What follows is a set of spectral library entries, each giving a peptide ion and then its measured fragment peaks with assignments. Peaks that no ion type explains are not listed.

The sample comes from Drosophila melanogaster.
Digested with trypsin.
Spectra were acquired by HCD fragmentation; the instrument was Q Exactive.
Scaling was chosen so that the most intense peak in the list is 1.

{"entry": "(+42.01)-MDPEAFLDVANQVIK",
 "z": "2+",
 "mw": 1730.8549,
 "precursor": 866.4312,
 "productMz": [101.071,102.055,104.053,120.081,129.102,130.086,146.063,147.113,174.058,260.197,289.085,298.139,314.143,324.118,342.129,342.177,359.265,376.188,386.137,413.165,413.215,445.209,515.179,586.216,601.373,672.406,886.500,999.588,1146.663],
 "rel": [0.13,0.13,0.09,0.47,0.80,0.28,0.13,0.45,0.22,0.20,0.13,1.00,0.29,0.10,0.53,0.22,0.14,0.13,0.21,0.20,0.21,0.16,0.40,0.29,0.17,0.25,0.25,0.20,0.12],
 "assignment": ["Imm-Q","Imm-E","Imm-M","Imm-F","y1-H2O","y1-NH3","a1","y1","b1","y2","b2","int(PEA)","int(ANQ)","int(DPE-H2O)","int(DPE)","int(NQV)","y3","int(FLD)","b3","int(DPEA)","int(VANQ)","int(PEAF)","b4","b5","y5","y6","y8","y9","y10"]}
How sure: near certain, 99%

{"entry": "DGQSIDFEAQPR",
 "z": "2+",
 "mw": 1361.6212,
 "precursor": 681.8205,
 "productMz": [101.071,145.060,158.092,173.056,175.119,186.087,255.144,272.171,370.135,471.268,747.377,862.409,975.477,1062.508],
 "rel": [0.69,0.28,0.47,0.44,0.54,0.27,0.59,0.62,0.52,0.40,0.64,1.00,0.26,0.56],
 "assignment": ["Imm-Q","a2","y1-NH3","b2","y1","int(GQ)","y2-NH3","y2","b4-H2O","y4","y6","y7","y8","y9"]}
How sure: near certain, 99%

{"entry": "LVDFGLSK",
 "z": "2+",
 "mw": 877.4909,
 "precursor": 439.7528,
 "productMz": [120.081,129.102,130.086,147.113,185.165,216.135,234.145,320.124,347.230,404.251,551.319,666.343],
 "rel": [0.33,0.41,0.10,0.18,1.00,0.25,0.64,0.76,0.12,0.26,0.23,0.18],
 "assignment": ["Imm-F","y1-H2O","y1-NH3","y1","a2","y2-H2O","y2","int(DFG)","y3","y4","y5","y6"]}
How sure: near certain, 99%

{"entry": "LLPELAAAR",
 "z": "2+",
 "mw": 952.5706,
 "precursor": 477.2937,
 "productMz": [102.056,158.092,175.119,199.181,227.175,229.128,300.168,317.193,324.229,340.187,364.211,388.231,501.315,612.345,630.357,727.412,840.488],
 "rel": [0.10,0.08,0.35,0.56,0.13,0.09,0.08,0.12,0.24,0.18,0.12,0.39,1.00,0.14,0.88,0.73,0.09],
 "assignment": ["Imm-E","y1-NH3","y1","a2","b2","y2-NH3","y3-NH3","y3","b3","int(LPE)","y7++","y4","y5","y6-H2O","y6","y7","y8"]}
How sure: near certain, 99%

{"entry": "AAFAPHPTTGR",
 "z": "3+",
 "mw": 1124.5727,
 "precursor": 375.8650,
 "productMz": [110.071,112.087,115.087,120.081,143.082,158.092,175.119,316.164,434.235,513.276,514.265,531.288,668.353,765.402],
 "rel": [0.29,0.06,0.27,1.00,0.10,0.10,0.29,0.05,0.05,0.05,0.07,0.68,0.06,0.05],
 "assignment": ["Imm-H","Imm-R-NH3","a2","Imm-F","b2","y1-NH3","y1","y3-NH3","y4","y5-H2O","y5-NH3","y5","y6","y7"]}
How sure: near certain, 99%